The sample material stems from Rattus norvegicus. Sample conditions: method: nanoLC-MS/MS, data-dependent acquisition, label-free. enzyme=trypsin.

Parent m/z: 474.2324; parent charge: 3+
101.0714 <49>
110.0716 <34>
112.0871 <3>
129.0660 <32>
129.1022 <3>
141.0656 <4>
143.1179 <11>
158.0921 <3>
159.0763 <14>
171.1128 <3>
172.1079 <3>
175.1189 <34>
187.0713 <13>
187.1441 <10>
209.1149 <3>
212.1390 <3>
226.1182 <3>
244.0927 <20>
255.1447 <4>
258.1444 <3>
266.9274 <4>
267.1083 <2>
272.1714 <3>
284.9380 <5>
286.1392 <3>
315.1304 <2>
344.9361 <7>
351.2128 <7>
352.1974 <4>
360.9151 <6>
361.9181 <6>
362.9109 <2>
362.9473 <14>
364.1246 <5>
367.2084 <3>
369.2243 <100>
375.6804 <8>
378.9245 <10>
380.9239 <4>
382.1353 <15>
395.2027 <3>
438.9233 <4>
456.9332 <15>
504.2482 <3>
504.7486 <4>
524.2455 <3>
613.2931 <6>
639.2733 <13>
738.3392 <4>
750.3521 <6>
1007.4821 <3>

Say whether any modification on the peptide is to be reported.
No modification to report.

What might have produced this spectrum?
{"GADAVSGLHEDPPR": "confident, 99%"}

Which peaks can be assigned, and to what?
369.2243 (y3); 101.0714 (a2); 110.0716 (immonium H); 175.1189 (y1); 129.0660 (b2); 244.0927 (b3); 382.1353 (HED internal); 159.0763 (AD-CO internal); 187.0713 (AD internal); 143.1179 (AV-CO internal); 375.6804 (y6 2+); 351.2128 (y3-H2O); 613.2931 (y5); 750.3521 (y6); 364.1246 (HED-H2O internal); 352.1974 (y3-NH3); 255.1447 (y2-NH3); 504.7486 (y9 2+ 13C); 504.2482 (y9 2+); 1007.4821 (y9); 272.1714 (y2); 258.1444 (AVS internal); 158.0921 (y1-NH3); 395.2027 (SGLH internal); 286.1392 (DAV internal); 171.1128 (AV internal); 112.0871 (immonium R-NH3); 267.1083 (HE internal); 315.1304 (b4)